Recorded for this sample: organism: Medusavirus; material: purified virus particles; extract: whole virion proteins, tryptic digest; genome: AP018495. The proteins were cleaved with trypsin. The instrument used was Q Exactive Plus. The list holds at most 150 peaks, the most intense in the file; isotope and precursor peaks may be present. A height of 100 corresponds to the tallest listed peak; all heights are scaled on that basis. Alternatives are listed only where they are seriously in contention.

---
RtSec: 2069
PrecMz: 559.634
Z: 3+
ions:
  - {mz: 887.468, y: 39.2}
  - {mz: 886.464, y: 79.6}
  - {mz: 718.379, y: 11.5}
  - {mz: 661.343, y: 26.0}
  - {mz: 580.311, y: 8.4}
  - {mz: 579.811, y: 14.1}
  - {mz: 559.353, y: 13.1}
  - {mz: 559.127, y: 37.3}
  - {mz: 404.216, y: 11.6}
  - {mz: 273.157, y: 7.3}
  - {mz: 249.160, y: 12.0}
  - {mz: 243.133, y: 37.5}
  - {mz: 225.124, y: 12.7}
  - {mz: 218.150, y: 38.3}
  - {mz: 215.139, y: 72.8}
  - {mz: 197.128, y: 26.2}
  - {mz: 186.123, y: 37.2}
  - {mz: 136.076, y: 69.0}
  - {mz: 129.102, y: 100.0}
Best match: ELLYSGKPANTVADAK, fairly confident, 90%
Mods: none | Theoretical neutral mass: 1675.8781 Da | Bond coverage: 7 of 15 | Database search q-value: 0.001 | Precursor neutral mass: 1675.880 Da
Explained peaks: y2 at 218.150 | y4 at 404.216 | y7 at 718.379 | y9 at 886.464 | y12++ at 579.811 | y13++ at 661.343 | b2 at 243.133 | y1-H2O at 129.102 | b2-H2O at 225.124 | a2 at 215.139 | int GK at 186.123 | int SGK at 273.157 | immonium Y at 136.076 | y12++ isotope at 580.311 | y9 isotope at 887.468